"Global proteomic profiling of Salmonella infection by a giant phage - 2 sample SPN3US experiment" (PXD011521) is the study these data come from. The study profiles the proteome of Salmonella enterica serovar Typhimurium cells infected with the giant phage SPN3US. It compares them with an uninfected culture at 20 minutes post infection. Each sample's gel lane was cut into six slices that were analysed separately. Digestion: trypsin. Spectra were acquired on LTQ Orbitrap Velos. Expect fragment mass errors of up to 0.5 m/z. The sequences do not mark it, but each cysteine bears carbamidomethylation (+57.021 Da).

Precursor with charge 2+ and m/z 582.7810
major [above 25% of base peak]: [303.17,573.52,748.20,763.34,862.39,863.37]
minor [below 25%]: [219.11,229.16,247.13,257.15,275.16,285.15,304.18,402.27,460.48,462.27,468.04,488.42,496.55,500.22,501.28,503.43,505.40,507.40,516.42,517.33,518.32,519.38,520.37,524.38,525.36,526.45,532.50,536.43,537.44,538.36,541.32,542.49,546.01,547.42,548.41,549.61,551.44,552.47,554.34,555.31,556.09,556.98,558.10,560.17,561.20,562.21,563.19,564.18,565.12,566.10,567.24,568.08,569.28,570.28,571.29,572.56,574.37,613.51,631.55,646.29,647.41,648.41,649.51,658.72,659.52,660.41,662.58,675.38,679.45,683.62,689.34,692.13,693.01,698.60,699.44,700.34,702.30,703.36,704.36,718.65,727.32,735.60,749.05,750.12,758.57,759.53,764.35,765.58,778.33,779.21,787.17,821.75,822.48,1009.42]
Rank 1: (ac)-IFVDEGPSMK (confidence 0.80) / something unlisted (confidence 0.20)
Neutral mass: 1163.547 Da
Peak identities: 462.27 is y4, 519.38 is y5, 648.41 is y6, 763.34 is y7, 862.39 is y8, 1009.42 is y9, 303.17 is b2, 402.27 is b3, 517.33 is b4, 646.29 is b5, 703.36 is b6, 285.15 is b2-H2O, 275.16 is a2, 520.37 is y5 M+1, 647.41 is b5 M+1, 649.51 is y6 M+1, 764.35 is y7 M+1, 863.37 is y8 M+1